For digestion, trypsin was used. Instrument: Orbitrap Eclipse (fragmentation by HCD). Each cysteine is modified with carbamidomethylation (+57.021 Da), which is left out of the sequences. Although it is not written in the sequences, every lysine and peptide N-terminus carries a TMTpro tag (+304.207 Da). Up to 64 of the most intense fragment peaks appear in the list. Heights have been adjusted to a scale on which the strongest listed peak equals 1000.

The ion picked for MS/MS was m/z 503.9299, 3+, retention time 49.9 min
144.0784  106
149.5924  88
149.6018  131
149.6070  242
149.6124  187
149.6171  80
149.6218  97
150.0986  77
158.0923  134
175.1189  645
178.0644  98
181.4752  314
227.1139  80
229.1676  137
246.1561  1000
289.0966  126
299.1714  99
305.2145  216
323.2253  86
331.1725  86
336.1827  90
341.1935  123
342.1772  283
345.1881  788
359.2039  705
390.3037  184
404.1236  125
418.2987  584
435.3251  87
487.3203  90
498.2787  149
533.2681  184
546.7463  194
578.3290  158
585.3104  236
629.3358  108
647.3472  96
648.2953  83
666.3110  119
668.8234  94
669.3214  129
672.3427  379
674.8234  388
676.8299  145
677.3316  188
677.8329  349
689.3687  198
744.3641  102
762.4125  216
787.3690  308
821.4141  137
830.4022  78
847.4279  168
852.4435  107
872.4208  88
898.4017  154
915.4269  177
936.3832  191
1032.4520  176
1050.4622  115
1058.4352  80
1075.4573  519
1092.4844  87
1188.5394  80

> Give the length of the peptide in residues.
The peptide has 10 residues.

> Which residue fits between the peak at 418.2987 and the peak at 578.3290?
That is a gap of 160.0303, so it matches cysteine (C) with carbamidomethylation (residue mass 160.0306).

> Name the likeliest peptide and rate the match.
LCQDSSRPSR
Match probability: 0.99

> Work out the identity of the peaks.
y1-17 158.09, y1 175.12, internal-CQ 289.10, tag ion 305.21, internal-SSR 331.17, y6-18^2 336.18, y3-18 341.19, y3-17 342.18, y6^2 345.19, y3 359.20, a1 390.30, internal-CQD 404.12, b1 418.30, y4-17 498.28, y9^2 546.75, b2 578.33, y5-17 585.31, y6-17 672.34, y6 689.37, y7-17 787.37, b4 821.41, y8-17 915.43, y9-17 1075.46, y9 1092.48

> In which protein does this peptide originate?
Serine/threonine-protein kinase DCLK2 (Dclk2, Q6PGN3, Mus musculus), residues 705 to 714.

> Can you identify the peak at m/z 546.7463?
At m/z 546.7463 the ion is y9^2, which denotes the last 9 residues (CQDSSRPSR), charge 2+.